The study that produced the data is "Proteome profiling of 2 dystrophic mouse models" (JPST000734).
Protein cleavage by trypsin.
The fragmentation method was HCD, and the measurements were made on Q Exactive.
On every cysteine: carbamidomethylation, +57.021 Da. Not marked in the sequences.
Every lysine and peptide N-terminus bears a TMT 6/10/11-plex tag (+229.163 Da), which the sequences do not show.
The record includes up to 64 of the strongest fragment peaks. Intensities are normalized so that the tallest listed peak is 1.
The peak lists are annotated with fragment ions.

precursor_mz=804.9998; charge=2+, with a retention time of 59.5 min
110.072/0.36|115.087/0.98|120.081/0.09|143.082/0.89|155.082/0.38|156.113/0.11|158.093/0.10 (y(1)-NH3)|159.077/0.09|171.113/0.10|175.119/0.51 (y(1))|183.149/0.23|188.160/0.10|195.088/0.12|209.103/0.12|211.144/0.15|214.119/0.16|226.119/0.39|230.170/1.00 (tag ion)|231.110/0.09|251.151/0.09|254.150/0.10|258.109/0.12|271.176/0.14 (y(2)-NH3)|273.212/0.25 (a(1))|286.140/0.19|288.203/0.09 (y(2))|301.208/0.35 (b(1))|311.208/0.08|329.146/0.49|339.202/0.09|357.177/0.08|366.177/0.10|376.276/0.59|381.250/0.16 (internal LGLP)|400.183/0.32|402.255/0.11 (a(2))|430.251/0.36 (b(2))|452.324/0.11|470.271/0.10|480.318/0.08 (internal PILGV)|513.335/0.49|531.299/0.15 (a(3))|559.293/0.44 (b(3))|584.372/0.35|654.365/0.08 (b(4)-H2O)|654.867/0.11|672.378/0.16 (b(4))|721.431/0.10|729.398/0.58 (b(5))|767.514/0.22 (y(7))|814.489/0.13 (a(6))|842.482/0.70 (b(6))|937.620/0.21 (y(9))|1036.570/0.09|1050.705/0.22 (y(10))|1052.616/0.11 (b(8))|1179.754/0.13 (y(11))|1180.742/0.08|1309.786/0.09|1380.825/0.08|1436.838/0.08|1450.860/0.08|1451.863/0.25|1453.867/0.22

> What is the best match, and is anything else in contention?
  AEELGLPILGVLR (very high, 99%)